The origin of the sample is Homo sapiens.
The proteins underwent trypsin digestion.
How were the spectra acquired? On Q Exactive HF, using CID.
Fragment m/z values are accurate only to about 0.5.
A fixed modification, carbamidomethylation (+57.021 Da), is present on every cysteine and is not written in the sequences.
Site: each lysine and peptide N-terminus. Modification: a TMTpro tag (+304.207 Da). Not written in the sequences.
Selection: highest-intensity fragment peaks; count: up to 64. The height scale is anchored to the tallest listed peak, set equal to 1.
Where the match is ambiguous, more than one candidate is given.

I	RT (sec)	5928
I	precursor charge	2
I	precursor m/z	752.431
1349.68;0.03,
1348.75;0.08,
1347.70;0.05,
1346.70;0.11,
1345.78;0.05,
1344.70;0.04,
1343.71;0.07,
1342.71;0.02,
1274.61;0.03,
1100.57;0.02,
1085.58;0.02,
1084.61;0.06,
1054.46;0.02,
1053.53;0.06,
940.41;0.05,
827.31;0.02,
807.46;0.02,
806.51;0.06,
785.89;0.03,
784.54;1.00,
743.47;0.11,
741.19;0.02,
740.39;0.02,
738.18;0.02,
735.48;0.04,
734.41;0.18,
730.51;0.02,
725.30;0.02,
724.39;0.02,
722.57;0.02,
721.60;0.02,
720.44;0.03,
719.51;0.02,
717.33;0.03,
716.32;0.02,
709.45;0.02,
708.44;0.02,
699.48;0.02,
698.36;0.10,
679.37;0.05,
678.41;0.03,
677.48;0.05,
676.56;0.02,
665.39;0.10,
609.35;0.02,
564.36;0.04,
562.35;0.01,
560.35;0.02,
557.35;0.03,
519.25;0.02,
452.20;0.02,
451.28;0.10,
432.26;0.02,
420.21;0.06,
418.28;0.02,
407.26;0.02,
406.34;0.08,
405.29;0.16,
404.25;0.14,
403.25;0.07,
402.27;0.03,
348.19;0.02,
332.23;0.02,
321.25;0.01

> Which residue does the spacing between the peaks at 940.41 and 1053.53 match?
The step is 113.12; leucine or isoleucine (L/I) has residue mass 113.08 and matches it.

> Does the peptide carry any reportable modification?
No, none.

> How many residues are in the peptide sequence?
It has 7 residues.

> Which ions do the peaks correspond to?
404.25 = y4^2+, 743.47 = parent-H2O^2+, 451.28 = y1, 698.36 = b3, 806.51 = y4, 1053.53 = b6, 420.21 = b1, 1084.61 = y6, 677.48 = y3, 940.41 = b5, 564.36 = y2, 678.41 = y3 13C, 827.31 = b4, 452.20 = y1 13C, 1054.46 = b6 13C, 807.46 = y4 13C, 699.48 = b3 13C, 1085.58 = y6 13C

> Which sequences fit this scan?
{"DYDELLK": "98%"}

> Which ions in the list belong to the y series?
y1, y2, y3, y4 and y6.

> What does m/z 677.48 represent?
The ion y3 gives the peak at m/z 677.48; it corresponds to the last 3 residues (LLK), charge 1+.

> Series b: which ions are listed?
b1, b3, b4, b5 and b6.